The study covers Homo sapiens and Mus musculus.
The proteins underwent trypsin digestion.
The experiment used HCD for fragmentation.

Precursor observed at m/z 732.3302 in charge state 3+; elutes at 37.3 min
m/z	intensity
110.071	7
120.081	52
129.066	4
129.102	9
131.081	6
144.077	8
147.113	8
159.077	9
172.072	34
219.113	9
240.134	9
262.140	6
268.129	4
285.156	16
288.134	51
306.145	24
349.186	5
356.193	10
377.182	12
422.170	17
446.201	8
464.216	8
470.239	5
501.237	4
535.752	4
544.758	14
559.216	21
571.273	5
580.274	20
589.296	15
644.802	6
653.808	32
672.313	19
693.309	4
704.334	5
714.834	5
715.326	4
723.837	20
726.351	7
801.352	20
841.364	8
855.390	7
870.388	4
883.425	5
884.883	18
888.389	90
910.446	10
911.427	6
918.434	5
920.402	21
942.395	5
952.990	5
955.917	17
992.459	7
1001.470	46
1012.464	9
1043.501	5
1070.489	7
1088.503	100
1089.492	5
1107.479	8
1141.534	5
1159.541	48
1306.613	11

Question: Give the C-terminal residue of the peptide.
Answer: Arginine (R)

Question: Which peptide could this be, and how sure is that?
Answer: [Carbamyl]-QLAASSQDMIDHEHPESTR, probability 0.85

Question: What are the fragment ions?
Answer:
1088.503: b10
172.072: b1
920.402: y16^2+
884.883: y15^2+
955.917: y17^2+
285.156: b2
589.296: y5
356.193: b3
1012.464: y18^2+
841.364: y14^2+
1107.479: y9
144.077: a1
726.351: y6
992.459: y8
1070.489: b10-18
110.071: imm. H
855.390: y7
268.129: b2-17

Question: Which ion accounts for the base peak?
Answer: m/z 1088.503 corresponds to b10, i.e. the first 10 residues (QLAASSQDMI), charge 1+.

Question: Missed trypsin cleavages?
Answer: Missed cleavages: none.

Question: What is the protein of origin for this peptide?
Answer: Spectrin beta chain, non-erythrocytic 2 (SPTBN2, O15020, Homo sapiens), residues 1646 to 1664; it is shared, with other genes numbering 1.